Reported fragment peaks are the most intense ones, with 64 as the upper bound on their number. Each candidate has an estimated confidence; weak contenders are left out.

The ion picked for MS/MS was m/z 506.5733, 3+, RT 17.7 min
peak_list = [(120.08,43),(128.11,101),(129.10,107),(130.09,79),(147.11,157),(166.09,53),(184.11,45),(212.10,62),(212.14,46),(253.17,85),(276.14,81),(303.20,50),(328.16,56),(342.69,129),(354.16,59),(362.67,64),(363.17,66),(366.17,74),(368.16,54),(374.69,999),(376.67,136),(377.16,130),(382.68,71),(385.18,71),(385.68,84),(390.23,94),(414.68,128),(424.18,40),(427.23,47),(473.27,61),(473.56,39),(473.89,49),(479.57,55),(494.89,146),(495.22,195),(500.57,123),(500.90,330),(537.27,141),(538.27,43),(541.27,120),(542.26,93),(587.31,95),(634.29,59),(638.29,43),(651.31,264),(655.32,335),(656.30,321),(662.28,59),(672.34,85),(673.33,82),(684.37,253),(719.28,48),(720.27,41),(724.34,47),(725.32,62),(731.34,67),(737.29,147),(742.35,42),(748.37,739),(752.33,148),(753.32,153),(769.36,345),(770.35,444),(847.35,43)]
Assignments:
147.11,y1
303.20,y3
390.23,y4
537.27,y5
651.31,y6
748.37,y7
374.69,y7^2+
385.68,b6^2+
130.09,y1-NH3
473.27,y5-CH4SO
587.31,y6-CH4SO
634.29,y6-NH3
684.37,y7-CH4SO
731.34,y7-NH3
342.69,y7-CH4SO^2+
366.17,y7-NH3^2+
129.10,a1
500.57,precursor-H2O^3+
500.90,precursor-NH3^3+
184.11,int. NP-CO
212.10,int. NP
Match: (+43.01)-IRNDNNPNM(+15.99)SGVK
Confidence: 35%

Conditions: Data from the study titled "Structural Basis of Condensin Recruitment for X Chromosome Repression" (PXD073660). In terms of species, the sample is from Caenorhabditis elegans. Recorded for this sample: treatment: BS3 cross-linking; dose: 0.5 mM BS3; extract: in-gel trypsin digest of cross-linked bands. The protease used was trypsin. Source instrument: Orbitrap Ascend.